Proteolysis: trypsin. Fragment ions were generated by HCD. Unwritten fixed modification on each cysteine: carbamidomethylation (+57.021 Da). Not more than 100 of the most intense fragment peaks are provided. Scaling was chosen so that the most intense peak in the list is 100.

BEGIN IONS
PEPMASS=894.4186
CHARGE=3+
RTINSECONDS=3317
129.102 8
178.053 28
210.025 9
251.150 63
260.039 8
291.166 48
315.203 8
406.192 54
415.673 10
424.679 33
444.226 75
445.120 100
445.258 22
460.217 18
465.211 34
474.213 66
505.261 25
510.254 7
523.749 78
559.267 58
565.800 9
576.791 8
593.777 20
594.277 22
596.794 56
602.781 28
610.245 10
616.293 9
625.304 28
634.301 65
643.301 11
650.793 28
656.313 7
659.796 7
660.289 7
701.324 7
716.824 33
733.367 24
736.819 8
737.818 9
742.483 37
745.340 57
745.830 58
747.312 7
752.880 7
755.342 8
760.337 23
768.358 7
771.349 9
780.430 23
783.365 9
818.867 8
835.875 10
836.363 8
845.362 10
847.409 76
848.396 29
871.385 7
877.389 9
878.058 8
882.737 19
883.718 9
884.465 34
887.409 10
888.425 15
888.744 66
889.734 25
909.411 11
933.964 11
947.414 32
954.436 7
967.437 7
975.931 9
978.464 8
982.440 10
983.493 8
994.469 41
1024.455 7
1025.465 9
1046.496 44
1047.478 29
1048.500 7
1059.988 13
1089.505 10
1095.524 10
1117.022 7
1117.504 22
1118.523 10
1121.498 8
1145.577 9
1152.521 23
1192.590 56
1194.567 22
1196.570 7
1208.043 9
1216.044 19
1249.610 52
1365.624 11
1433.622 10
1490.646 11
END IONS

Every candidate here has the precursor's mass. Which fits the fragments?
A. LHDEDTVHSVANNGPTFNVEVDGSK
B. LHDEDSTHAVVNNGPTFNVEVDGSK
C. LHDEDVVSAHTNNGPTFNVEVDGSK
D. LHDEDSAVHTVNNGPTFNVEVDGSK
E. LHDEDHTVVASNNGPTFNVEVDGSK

Choose E, LHDEDHTVVASNNGPTFNVEVDGSK. Matched b and y ions by option: 21 for A, 19 for B, 19 for C, 19 for D and 26 for E.

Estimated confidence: near certain, 99%
Ion assignments: y(1)-H2O at 129.102 | b(2) at 251.150 | y(3) at 291.166 | y(4) at 406.192 | b(7)-H2O^2 at 415.673 | b(7)^2 at 424.679 | int PTFN at 460.217 | b(8)-H2O^2 at 465.211 | b(8)^2 at 474.213 | y(5) at 505.261 | b(9)^2 at 523.749 | b(10)^2 at 559.267 | b(11)-H2O^2 at 593.777 | b(11)-H2O^2 13C at 594.277 | y(11)^2 at 596.794 | b(11)^2 at 602.781 | b(5) at 610.245 | y(6)-H2O at 616.293 | y(12)^2 at 625.304 | y(6) at 634.301 | b(12)-H2O^2 at 650.793 | b(12)^2 at 659.796 | b(13)^2 at 716.824 | y(7) at 733.367 | b(14)-NH3^2 at 736.819 | b(14)^2 at 745.340 | b(6) at 747.312 | b(16)-NH3^2 at 835.875 | y(8) at 847.409 | prec-H2O^3 at 888.425 | prec-NH3^3 at 888.744 | b(17)-NH3^2 at 909.411 | b(8) at 947.414 | y(9) at 994.469 | b(9) at 1046.496 | y(10) at 1095.524 | y(11) at 1192.590 | y(23)^2 at 1216.044 | y(12) at 1249.610